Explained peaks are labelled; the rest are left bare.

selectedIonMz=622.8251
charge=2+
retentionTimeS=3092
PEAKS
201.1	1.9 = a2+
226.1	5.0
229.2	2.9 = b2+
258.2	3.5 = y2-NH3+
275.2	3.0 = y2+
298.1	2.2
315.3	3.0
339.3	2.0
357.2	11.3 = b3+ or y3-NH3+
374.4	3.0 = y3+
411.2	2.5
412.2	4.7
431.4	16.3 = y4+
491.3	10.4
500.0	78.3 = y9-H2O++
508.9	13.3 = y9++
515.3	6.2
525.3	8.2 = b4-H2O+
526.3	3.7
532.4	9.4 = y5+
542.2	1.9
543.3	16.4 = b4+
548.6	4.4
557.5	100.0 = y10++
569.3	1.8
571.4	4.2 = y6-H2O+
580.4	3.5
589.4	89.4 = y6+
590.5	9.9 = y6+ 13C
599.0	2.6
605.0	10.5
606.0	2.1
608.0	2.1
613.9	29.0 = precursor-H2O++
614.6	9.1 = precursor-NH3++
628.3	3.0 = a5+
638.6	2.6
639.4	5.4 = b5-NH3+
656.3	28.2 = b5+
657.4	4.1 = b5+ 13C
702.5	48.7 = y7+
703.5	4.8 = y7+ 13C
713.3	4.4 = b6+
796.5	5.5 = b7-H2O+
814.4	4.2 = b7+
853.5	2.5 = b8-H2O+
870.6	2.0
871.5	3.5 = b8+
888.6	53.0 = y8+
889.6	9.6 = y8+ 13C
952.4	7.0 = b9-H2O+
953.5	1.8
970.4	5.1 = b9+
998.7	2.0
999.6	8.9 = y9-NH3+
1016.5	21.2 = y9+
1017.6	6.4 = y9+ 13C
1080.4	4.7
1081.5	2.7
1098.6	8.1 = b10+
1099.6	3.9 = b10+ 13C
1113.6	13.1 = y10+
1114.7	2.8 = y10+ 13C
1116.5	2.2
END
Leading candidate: MPQWLGTGVQK
Probability correct: 99%
Mods: none
Chemical formula: C56H89N15O15S
Theoretical neutral mass: 1243.6383 Da
Precursor mass error: -2.2 ppm
Intensity explained: 88%
Cleavages seen: 10 of 10
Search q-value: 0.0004
Measured neutral mass: 1243.636 Da

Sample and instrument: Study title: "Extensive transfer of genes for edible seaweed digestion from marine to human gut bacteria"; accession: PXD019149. Derived from Bacteroides thetaiotaomicron. Bacteroides thetaiotaomicron strain 3731 was grown on seaweed-derived carrageenan or galactose as the sole carbon source, in triplicate. Soluble, secreted and membrane proteomes were enriched and analysed by LC-MS/MS to find proteins used in seaweed polysaccharide degradation. The sample: strain: 3731. The peptides result from digestion with trypsin. The peptide ions were fragmented by CID; the mass spectrometer was LTQ Orbitrap Classic. Fragment tolerance: 0.5 m/z.